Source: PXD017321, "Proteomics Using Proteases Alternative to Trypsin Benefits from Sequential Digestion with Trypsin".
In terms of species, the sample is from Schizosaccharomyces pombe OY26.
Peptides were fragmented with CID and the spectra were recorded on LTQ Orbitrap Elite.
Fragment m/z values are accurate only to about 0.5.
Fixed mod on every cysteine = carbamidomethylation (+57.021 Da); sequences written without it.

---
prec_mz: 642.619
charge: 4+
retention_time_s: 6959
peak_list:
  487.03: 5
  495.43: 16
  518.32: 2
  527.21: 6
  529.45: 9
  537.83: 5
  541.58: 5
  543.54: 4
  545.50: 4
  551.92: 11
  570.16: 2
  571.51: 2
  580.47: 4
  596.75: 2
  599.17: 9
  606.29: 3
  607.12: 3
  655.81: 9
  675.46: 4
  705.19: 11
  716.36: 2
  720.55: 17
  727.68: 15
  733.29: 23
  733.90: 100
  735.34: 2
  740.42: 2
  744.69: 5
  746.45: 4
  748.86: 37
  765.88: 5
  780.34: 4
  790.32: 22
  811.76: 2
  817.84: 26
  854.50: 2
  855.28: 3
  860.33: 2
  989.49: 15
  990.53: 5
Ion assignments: {"495.43": "b8²⁺", "518.32": "b4", "545.50": "y5", "551.92": "b9²⁺", "599.17": "y11²⁺", "655.81": "y12²⁺", "705.19": "y13²⁺", "733.90": "y14²⁺", "746.45": "b6", "790.32": "y15²⁺", "817.84": "b22³⁺", "860.33": "b7", "989.49": "b8", "990.53": "b8 13C"}
Interpretation: DRFVDLNEIGVLDPLKVVRTGLV
Est. probability: 0.99
Chemical formula: C116H195N31O34; Backbone bonds with an ion: 10 of 22; Protein match: Heat shock protein 60, mitochondrial (hsp60, Q09864); Measured neutral mass: 2566.447 Da